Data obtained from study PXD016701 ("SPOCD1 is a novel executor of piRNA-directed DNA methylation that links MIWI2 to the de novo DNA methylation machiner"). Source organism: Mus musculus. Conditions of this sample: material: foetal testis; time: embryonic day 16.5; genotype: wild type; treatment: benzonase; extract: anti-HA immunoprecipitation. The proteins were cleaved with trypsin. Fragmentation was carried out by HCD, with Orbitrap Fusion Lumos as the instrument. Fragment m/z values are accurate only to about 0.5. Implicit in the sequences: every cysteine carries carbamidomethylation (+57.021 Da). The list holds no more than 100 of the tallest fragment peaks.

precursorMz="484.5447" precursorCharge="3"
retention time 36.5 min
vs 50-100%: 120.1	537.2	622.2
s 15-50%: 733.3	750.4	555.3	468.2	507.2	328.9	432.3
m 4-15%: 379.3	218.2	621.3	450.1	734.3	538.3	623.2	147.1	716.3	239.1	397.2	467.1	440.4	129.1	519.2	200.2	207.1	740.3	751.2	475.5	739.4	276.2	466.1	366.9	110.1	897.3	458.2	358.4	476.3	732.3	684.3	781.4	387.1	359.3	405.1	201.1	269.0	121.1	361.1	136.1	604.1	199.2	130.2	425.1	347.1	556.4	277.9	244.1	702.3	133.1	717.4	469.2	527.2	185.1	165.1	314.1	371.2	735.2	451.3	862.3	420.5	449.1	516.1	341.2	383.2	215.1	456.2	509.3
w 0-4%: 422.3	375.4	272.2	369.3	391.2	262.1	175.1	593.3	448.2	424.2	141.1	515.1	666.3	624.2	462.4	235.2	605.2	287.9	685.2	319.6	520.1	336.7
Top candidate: HTGTASFQDCEAK (high)
Mods: only the fixed ones
Chemical formula: C59H90N18O23S
Monoisotopic mass: 1450.6147 Da
Error: -1.7 ppm
Intensity explained: 52%
Bond coverage: 9 of 12
Source protein: Signal peptide, CUB and EGF-like domain-containing protein 1 (Scube1, Q6NZL8)
Location: 758-770
Species: Mus musculus
Neutral mass: 1450.612 Da
Explained peaks:
ion	m/z
imm F	120.1
b6-H2O	537.2
y5	622.2
y6-NH3	733.3
y6	750.4
b6	555.3
b5	468.2
y4	507.2
y2	218.2
y6-NH3 iso1	734.3
b6-H2O iso1	538.3
y5 iso1	623.2
y1	147.1
b2	239.1
b4	397.2
y1-H2O	129.1
y2-H2O	200.2
y6 iso1	751.2
imm H	110.1
y7	897.3
b6 iso1	556.4
b7	702.3
b5 iso1	469.2